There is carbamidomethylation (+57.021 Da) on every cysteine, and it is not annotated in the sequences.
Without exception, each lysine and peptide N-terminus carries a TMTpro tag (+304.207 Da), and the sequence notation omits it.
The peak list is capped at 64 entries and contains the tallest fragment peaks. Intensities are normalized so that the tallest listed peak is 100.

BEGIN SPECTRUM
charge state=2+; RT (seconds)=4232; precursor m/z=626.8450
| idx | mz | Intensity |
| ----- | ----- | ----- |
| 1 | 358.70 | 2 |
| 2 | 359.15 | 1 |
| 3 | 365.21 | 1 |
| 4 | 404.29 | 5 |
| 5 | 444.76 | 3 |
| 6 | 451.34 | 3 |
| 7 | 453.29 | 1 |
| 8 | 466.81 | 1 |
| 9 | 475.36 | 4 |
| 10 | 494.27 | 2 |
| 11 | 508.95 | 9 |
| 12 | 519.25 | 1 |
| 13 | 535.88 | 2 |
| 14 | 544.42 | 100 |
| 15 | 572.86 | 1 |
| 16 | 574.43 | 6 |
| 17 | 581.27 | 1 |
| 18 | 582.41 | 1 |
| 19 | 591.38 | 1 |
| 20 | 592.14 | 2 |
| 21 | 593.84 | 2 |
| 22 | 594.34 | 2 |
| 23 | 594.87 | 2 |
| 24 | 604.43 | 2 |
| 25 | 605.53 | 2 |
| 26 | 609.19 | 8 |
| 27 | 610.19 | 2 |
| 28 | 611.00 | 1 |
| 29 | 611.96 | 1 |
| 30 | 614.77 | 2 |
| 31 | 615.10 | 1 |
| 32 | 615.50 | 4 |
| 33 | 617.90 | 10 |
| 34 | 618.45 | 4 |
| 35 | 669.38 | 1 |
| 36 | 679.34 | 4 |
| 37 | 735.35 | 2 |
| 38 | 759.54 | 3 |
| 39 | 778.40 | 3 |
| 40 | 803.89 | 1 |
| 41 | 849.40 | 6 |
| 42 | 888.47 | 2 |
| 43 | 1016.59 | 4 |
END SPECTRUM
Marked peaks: y6 = 679.34, y7 = 778.40, y8 = 849.40, b1 = 404.29, b2 = 475.36, b3 = 574.43, b5 = 759.54, b6 = 888.47, b7 = 1016.59, prec-H2O^2 = 617.90
Sequences that fit:
#1 VAVGQEQAF [99%]
Mods: only the fixed ones
Elemental formula: C50[13C]7H90N12[15N]2O17
Precursor mass error: -2.3 ppm
Share of listed intensity explained: 22%
From protein: Filamin-C (FLNC, Q14315)
Residues: 978-986
Species: Homo sapiens
Observed mass: 1251.675 Da
Cleavage: one end was not made by the enzyme
Order not fixed by the main ion series: G4-Q5, A8-F9

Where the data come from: The sample was sourced from Homo sapiens. The digesting enzyme was trypsin. The instrument was Orbitrap Fusion Lumos, and the fragmentation method was CID. MS2 resolution: low (0.5 m/z tolerance).